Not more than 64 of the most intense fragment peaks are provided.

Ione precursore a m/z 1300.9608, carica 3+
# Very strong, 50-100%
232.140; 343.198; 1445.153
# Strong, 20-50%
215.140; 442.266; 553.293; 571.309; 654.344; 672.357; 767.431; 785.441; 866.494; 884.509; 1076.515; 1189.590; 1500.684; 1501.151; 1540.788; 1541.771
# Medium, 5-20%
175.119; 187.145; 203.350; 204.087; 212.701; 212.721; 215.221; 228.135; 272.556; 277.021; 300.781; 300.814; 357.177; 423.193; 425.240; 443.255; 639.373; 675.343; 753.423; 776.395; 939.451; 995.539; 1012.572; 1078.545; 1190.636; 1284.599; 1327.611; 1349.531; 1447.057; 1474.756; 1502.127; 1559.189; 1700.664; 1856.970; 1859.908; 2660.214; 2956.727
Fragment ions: y1 +R (175.119), y2 +G (232.140), y7 (675.343), y8 +T (776.395), y9 +Y (939.451), y10 +H (1076.515), y11 +I (1189.590), y14 +TLH (1540.788), y17 +FGD (1859.908), y27^2 (1445.153), b2 +TL (215.140), b3 +Q (343.198), b4 +V (442.266), b5 +E (571.309), b6 +T (672.357), b7 +L (785.441), b8 +V (884.509), b9 +Q (1012.572), y28-NH3^2 (1500.684), b4-NH3 (425.240), b5-H2O (553.293), b6-H2O (654.344), b7-H2O (767.431), b8-H2O (866.494), b9-NH3 (995.539), a2 (187.145), int. QV (228.135), int. QVE (357.177)
Plausible peptides: {"TLQVETLVQPPESC[Carbamidomethyl]TESAAFGDTLHIHYTGSLADGR": 0.90}
Molecular formula: C168H262N46O59S; Explained intensity: 68%; Backbone bonds with an ion: 17 of 35; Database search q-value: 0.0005; From protein: peptidylprolyl isomerase (Fkbp11, A6KCA2); Location: 37-72; Protein's organism: Rattus norvegicus; Measured neutral mass: 3899.861 Da; Stretches of unproven order: T1-L2, P10-A19, F20-D22, T23-H25, G30-D34

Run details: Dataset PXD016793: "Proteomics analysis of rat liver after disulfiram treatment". Sampled organism(s): Rattus norvegicus. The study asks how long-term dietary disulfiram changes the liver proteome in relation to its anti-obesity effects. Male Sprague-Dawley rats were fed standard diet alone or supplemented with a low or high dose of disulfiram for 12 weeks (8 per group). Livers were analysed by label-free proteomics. Experimental condition: strain: Sprague-Dawley; material: liver; treatment: disulfiram; dose: 100 mg/kg body weight; medium: standard diet; time: 12 weeks. Proteolysis: trypsin. These are HCD spectra acquired on Q Exactive.